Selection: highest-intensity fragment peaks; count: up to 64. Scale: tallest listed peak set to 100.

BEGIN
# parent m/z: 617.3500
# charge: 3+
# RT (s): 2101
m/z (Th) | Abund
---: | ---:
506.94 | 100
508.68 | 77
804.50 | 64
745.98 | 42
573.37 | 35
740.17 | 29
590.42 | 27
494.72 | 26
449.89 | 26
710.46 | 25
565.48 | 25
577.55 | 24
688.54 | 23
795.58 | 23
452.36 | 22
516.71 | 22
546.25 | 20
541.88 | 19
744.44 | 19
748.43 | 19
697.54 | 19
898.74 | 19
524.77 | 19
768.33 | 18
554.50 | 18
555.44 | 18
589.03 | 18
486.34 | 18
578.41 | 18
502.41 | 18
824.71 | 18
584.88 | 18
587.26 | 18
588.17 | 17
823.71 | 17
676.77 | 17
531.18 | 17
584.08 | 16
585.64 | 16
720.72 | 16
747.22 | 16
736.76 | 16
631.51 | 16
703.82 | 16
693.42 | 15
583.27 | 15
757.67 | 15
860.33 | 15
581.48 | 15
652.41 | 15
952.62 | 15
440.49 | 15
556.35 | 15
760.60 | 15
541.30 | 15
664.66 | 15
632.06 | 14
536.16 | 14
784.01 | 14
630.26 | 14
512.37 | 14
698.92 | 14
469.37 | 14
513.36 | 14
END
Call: IENKPLQEPLSVNQIK
Confidence: fairly high
Precursor mass error: -1.5 ppm
Protein's organism: Mus musculus
Neutral mass: 1849.028 Da
Assigned peaks: 804.50: y14^2; 449.89: y8^2; 688.54: y6; 502.41: y4; 952.62: b8

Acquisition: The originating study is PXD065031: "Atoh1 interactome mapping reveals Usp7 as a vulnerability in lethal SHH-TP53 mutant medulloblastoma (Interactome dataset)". Biological source: Mus musculus. Tumor lysate (TAP buffer) tandem affinity purified with anti-Flag M2 then anti-HA beads; on-bead trypsin digestion; MudPIT analysis on Easy nano-LC coupled to LTQ Orbitrap Velos. Digestion protease: trypsin. The instrument was LTQ Orbitrap Velos, and the fragmentation method was CID. Low-resolution MS/MS; allow 0.5 m/z on fragment masses.